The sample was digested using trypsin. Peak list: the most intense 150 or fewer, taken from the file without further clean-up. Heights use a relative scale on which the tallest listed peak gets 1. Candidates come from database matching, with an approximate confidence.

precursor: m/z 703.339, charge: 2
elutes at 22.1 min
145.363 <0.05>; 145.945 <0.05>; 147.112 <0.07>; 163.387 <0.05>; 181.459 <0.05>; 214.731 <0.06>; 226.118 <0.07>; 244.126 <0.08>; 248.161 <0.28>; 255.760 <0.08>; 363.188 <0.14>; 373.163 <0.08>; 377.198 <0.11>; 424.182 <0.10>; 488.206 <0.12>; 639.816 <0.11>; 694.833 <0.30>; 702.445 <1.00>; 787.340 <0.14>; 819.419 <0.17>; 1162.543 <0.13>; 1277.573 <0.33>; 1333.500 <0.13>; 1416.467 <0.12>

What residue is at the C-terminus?
Residue: lysine (K).

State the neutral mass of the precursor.
From (m/z − 1.00728) × 2 we get 1404.663 Da.

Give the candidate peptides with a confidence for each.
1) KDEDVAEEIETK (prob. 99%)

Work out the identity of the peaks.
1277.573 is y11 | 694.833 is parent-17^2 | 248.161 is y2 | 819.419 is y7 | 787.340 is b7 | 1162.543 is y10 | 488.206 is b4 | 377.198 is y3 | 244.126 is b2 | 147.112 is y1 | 226.118 is b2-18

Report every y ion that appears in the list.
y1, y2, y3, y7, y10 and y11.

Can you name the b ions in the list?
b2, b4 and b7.